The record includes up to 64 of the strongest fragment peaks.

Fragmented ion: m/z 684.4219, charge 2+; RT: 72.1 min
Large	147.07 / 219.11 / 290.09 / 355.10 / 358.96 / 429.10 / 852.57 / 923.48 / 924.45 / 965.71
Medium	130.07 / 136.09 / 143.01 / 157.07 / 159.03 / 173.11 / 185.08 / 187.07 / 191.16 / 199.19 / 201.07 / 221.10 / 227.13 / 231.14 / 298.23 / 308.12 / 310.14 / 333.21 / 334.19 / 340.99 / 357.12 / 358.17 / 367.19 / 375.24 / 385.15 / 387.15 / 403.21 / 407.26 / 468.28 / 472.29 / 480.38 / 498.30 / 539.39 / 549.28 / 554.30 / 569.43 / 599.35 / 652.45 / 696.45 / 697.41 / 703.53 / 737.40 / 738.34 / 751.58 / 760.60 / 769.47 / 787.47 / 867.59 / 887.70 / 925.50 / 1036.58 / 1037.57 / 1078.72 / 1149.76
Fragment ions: 355.10 is y3 +AEK(+8) | 468.28 is y4 +L | 539.39 is y5 +A | 652.45 is y6 +L | 751.58 is y7 +V | 852.57 is y8 +T | 965.71 is y9 +I | 1078.72 is y10 +L | 1149.76 is y11 +A | 219.11 is b2 +FA | 290.09 is b3 +A | 403.21 is b4 +L | 201.07 is b2-H2O | 385.15 is b4-H2O | 498.30 is b5-H2O | 599.35 is b6-H2O | 191.16 is a2 | 375.24 is a4
Best match: FAALITVLALAEK(+8)
Reliability: 99%
Modifications: a heavy SILAC label on K13 | Monoisotopic mass: 1366.8315 Da | Mass error: -1.7 ppm | Share of listed intensity explained: 32% | Cleavages seen: 9 of 12 | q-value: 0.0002 | Protein: HEAT repeat-containing protein 1 (HEATR1, Q9H583) | Location: 2082-2094 | Taxon: Homo sapiens | Neutral mass: 1366.829 Da | Order taken from the database: F1-A2, A11-K13

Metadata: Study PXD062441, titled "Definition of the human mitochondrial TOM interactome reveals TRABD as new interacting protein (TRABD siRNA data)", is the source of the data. Species sampled: Homo sapiens. Experimental condition: strain: HEK293 Flp-In T-REx; material: whole cell lysate; medium: SILAC DMEM high glucose with 10% dialyzed FBS; time: 72 h after siRNA transfection; silac mix: TRABD siRNA versus non-targeting siRNA. Proteins were subjected to digestion with trypsin. Mass spectrometer Orbitrap Ascend, fragmentation HCD. Expect fragment mass errors of up to 0.5 m/z.